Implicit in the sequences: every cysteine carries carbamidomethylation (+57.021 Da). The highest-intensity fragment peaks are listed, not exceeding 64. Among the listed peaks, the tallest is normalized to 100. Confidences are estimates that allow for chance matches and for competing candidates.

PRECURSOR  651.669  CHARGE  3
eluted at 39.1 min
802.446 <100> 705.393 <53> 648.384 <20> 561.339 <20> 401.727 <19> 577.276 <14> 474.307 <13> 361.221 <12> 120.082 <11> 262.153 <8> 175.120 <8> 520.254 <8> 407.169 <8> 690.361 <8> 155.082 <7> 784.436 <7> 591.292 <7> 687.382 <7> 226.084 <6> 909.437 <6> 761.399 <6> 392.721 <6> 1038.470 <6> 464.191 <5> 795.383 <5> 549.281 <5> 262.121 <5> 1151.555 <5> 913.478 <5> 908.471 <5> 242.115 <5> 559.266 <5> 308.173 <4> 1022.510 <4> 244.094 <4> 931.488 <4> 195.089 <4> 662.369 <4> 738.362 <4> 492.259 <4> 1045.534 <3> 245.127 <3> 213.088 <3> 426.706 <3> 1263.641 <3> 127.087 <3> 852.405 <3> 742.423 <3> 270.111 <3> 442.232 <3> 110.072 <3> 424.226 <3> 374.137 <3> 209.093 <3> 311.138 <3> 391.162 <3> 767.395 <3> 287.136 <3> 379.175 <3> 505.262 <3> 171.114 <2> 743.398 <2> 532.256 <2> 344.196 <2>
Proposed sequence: IGPDGHIAFNEPGSSLVSR (0.99)
Mods: none; Chemical formula: C85H133N25O28; Theoretical neutral mass: 1951.9752 Da; Intensity explained: 83%; Backbone bonds with an ion: 13 of 18; Measured neutral mass: 1951.985 Da
Peak labels: y1 = 175.120 | y2 = 262.153 | y3 = 361.221 | y4 = 474.307 | y5 = 561.339 | y7 = 705.393 | y8 = 802.446 | y8 2+ = 401.727 | y9 = 931.488 | y10 = 1045.534 | y12 = 1263.641 | b2 = 171.114 | b6 = 577.276 | b7 = 690.361 | b8 = 761.399 | b9 = 908.471 | b10 = 1022.510 | b11 = 1151.555 | y2-NH3 = 245.127 | y3-NH3 = 344.196 | y7-H2O = 687.382 | y8-H2O = 784.436 | y8-H2O 2+ = 392.721 | y9-H2O = 913.478 | b6-H2O = 559.266 | a6 = 549.281 | a7 = 662.369 | internal GP-CO = 127.087 | internal GP = 155.082 | internal GH = 195.089 | internal PD = 213.088 | internal NE-H2O = 226.084 | internal PGS = 242.115 | internal NE = 244.094 | internal FN = 262.121 | internal GPD = 270.111 | internal GHI = 308.173 | internal FNE = 391.162 | internal PDGH = 407.169 | internal PGSSL = 442.232 | internal PDGHI = 520.254 | internal PDGHIA = 591.292 | immonium H = 110.072 | immonium F = 120.082

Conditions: Sample organism: Homo sapiens. Fragmented by HCD.